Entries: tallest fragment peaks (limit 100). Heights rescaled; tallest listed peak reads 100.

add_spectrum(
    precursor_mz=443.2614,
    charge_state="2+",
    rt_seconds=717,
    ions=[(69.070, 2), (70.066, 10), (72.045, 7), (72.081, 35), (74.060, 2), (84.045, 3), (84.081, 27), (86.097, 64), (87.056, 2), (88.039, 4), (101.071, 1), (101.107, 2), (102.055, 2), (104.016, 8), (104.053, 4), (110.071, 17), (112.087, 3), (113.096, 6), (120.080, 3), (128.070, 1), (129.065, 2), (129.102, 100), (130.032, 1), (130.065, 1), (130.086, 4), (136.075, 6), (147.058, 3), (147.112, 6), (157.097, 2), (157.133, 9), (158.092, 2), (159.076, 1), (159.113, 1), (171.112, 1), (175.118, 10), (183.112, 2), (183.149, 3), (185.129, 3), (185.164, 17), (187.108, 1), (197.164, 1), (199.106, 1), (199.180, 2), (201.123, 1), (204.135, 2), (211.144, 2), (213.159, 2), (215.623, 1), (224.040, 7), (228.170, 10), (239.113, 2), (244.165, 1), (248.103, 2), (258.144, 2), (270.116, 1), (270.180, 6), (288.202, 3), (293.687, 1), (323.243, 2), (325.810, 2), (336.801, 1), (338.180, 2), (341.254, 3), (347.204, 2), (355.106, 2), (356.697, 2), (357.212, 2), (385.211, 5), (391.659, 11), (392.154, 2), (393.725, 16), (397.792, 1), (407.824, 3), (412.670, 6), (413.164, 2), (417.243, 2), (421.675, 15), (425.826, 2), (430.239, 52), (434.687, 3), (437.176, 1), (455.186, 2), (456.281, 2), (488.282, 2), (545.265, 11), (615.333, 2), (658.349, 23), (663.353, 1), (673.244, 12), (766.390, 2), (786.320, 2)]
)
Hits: {"VKLDPTGR": "98%"}
Modified residues: none | Formula: C38H68N12O12 | Monoisotopic mass: 884.5080 Da | Precursor mass error: +0.3 ppm | Bonds covered: 5 of 7 | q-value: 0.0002 | Protein match: Alpha-mannosidase 2C1 (MAN2C1, Q9NTJ4) | Residues: 696-703 | Species: Homo sapiens | Observed mass: 884.508 Da
Marked peaks: 70.07 immonium P, 72.08 immonium V, 74.06 immonium T, 84.08 immonium K-NH3, 86.10 immonium L/I, 88.04 immonium D, 101.11 immonium K, 112.09 immonium R-NH3, 158.09 y1-NH3, 175.12 y1, 211.14 b2-NH3, 215.62 y4++, 228.17 b2, 323.24 b3-H2O, 341.25 b3, 357.21 internal KLD, 385.21 y7-NH3++, 393.73 y7++, 430.24 y4, 456.28 b4, 545.27 y5, 658.35 y6

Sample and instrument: Sample: Homo sapiens. Recorded for this sample: material: brain tissue, Brodmann area 39; extract: sarkosyl-insoluble fraction; clinical group: Pick's disease. Digest: trypsin. MS/MS on Q Exactive HF, fragmentation by HCD.